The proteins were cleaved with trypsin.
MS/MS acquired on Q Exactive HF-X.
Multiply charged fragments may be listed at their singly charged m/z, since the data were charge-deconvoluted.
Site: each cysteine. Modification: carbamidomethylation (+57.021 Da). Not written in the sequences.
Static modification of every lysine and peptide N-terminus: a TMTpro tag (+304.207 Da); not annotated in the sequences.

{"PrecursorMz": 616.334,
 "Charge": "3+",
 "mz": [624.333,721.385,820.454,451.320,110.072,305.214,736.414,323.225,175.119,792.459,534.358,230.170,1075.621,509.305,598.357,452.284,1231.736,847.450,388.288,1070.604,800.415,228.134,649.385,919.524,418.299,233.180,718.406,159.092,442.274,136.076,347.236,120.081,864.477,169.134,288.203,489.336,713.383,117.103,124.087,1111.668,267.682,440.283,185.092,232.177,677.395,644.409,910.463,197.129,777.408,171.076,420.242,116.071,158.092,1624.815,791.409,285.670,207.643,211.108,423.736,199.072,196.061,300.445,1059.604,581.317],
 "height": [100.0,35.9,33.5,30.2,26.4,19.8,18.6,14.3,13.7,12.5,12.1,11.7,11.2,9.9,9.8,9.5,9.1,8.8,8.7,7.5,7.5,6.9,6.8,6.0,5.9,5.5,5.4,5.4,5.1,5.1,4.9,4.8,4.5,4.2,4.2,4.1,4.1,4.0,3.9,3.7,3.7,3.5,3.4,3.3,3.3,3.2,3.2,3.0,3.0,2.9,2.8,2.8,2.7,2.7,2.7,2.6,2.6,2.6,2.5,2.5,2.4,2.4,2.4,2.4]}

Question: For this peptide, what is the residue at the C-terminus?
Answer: Lysine, symbol K.

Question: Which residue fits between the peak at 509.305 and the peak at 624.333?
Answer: For a gap of 115.028, the match is aspartate (D), with residue mass 115.027.

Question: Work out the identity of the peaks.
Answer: 120.081 F immonium; 169.134 int PV-CO; 197.129 int PV; 228.134 int VQ; 305.214 tag ion; 451.320 y1; 452.284 b1; 509.305 b2; 534.358 y2-CH4SO; 598.357 y2; 624.333 b3; 649.385 y3-CH4SO; 713.383 y3; 721.385 b4; 736.414 y4-CH4SO; 792.459 a5; 800.415 y4; 820.454 b5; 864.477 y5-CH4SO; 910.463 y5-H2O; 919.524 b6

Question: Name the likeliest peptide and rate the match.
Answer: FGDPVVQSDM(ox)K
ID confidence: very strong